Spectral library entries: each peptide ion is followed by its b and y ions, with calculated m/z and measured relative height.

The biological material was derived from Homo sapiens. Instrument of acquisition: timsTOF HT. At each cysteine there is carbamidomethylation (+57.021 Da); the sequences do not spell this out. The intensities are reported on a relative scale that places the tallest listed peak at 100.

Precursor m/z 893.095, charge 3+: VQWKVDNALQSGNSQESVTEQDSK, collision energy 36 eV
606.2729 100% y5,
591.8170 53% b10²⁺,
707.3206 49% y6,
1237.5543 39% y11,
676.3022 36% y12²⁺,
806.3890 35% y7,
941.4839 33% b8,
1054.5680 31% b9,
641.3770 30% b5,
812.3583 29% y15²⁺,
764.3812 28% b14²⁺,
575.7648 27% y10²⁺,
893.4211 27% y8,
748.3290 26% y14²⁺,
447.2142 26% y8²⁺,
349.1718 26% y3,
720.8651 25% b13²⁺,
1022.4637 23% y9,
1036.5059 23% b19²⁺,
234.1448 22% y2,
619.2808 22% y11²⁺,
635.3329 22% b11²⁺,
868.9003 20% y16²⁺,
471.2456 19% b8²⁺,
1225.5752 19% y22²⁺,
936.4478 19% b17²⁺,
756.4039 19% b6,
961.4403 18% y18²⁺,
985.9819 18% b18²⁺,
527.7877 18% b9²⁺,
1408.6187 18% y13,
704.8130 17% y13²⁺,
828.4105 17% b15²⁺,
477.2303 16% y4,
1150.5222 16% y10,
1101.0271 15% b20²⁺,
542.3085 15% b4,
1132.5355 14% y21²⁺,
892.9318 14% b16²⁺,
1222.5698 13% b22²⁺,
1440.7230 13% b13,
663.8437 13% b12²⁺,
1182.6266 13% b10,
1623.7092 13% y15,
228.1343 12% b2,
870.4468 12% b7,
435.7271 12% b7²⁺,
1326.6801 11% b12,
904.4189 11% y17²⁺,
1269.6586 11% b11,
1018.9538 10% y19²⁺,
1527.7550 10% b14,
1266.0858 9% b23²⁺,
414.2136 9% b3,
1495.6506 9% y14,
1165.0564 8% b21²⁺,
1351.5972 7% y12

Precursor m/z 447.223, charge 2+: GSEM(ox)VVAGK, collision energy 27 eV
473.3082 100% y5,
620.3436 52% y6,
374.2398 46% y4,
275.1714 35% y3,
749.3862 33% y7,
421.1388 22% b4,
274.1034 19% b3,
520.2072 18% b5,
619.2756 12% b6,
690.3127 8% b7

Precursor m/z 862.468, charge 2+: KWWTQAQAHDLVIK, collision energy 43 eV
501.2609 100% b3,
1409.7535 54% y12,
587.3763 52% y5,
359.2653 48% y3,
1000.4999 48% b8,
923.5309 46% y8,
994.5680 44% y9,
1464.7383 41% b12,
795.4723 40% y7,
1365.6698 33% b11,
472.3493 32% y4,
1122.6266 32% y10,
1223.6743 32% y11,
1252.5858 29% b10,
724.4352 27% y6,
801.4042 27% b6

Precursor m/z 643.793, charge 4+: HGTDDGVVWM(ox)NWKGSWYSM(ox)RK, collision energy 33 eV
515.7424 100% y8²⁺,
579.7899 91% y9²⁺,
583.2107 89% b6,
781.3475 85% b8,
682.2791 72% b7,
700.3447 56% y5,
843.8701 55% b15²⁺,
803.3687 51% y12²⁺,
487.2317 51% y7²⁺,
896.4083 47% y13²⁺,
1030.4774 45% y8,
484.2170 41% b9²⁺,
672.8295 39% y10²⁺,
886.4240 39% y6,
729.8510 37% y11²⁺,
1081.5010 36% y17²⁺,
350.6760 35% y5²⁺,
450.2493 32% y3,
945.9426 29% y14²⁺,
537.2814 25% y4,
973.4560 24% y7,
771.8433 22% b13²⁺,
391.1774 18% b8²⁺,
526.1892 18% b5,
967.4268 16% b9,
1158.5724 14% y9

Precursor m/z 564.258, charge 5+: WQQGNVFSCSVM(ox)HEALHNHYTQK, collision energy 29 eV
464.2252 100% y7²⁺,
556.2858 88% y9²⁺,
338.6743 65% y5²⁺,
713.3365 63% b6,
614.2681 57% b5,
947.4370 55% b8,
855.9045 54% y14²⁺,
790.3842 53% y6,
689.3365 44% y11²⁺,
762.8542 37% y12²⁺,
443.2037 37% b3,
812.3884 36% y13²⁺,
500.2252 34% b4,
935.9198 34% y15²⁺,
927.4431 27% y7,
979.4358 27% y16²⁺,
1111.5643 23% y9

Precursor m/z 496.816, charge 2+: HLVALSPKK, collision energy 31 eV
855.5662 100% y8,
621.3719 98% b6,
350.2187 95% b3,
421.2558 95% b4,
534.3398 83% b5,
572.3766 80% y5,
459.2926 78% y4,
372.2605 71% y3,
275.2078 67% y2,
643.4138 66% y6,
718.4246 56% b7,
846.5196 44% b8,
742.4822 43% y7

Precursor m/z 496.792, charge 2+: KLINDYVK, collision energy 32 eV
751.3985 100% y6,
864.4825 67% y7,
638.3144 38% y5,
584.3402 36% b5,
409.2445 30% y3,
747.4036 17% b6,
524.2715 14% y4,
846.4720 12% b7,
246.1812 9% y2,
355.2704 8% b3,
242.1863 5% b2,
469.3133 5% b4

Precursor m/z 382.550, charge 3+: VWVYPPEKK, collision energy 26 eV
598.3559 100% y5,
501.3031 77% y4,
286.1550 71% b2,
275.2078 47% y2,
404.2504 45% y3,
860.4876 33% y7,
385.2234 31% b3,
761.4192 29% y6